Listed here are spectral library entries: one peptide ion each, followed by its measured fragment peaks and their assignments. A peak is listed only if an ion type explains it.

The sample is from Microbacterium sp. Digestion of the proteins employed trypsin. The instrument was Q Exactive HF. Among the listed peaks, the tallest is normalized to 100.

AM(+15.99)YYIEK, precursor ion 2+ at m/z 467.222
- 147.113 (100) (y_1)
- 129.102 (100) (y_1-18)
- 389.236 (97) (y_3)
- 715.356 (51) (y_5)
- 86.097 (46) (imm. L/I)
- 155.081 (40) (b_2-64)
- 276.156 (34) (y_2)
- 84.081 (32) (imm. K-17)
- 130.086 (29) (y_1-17)
Assignment confidence: very high

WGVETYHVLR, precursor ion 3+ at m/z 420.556
- 159.092 (100) (imm. W)
- 129.102 (89) (internal GV-28)
- 110.072 (64) (imm. H)
- 917.485 (50) (y_7)
- 524.329 (48) (y_4)
- 788.437 (41) (y_6)
- 175.119 (38) (y_1)
- 136.075 (36) (imm. Y)
- 687.393 (34) (y_5)
- 387.272 (33) (y_3)
- 288.202 (18) (y_2)
- 157.097 (17) (internal GV)
- 102.056 (9) (imm. E)
Assignment confidence: very high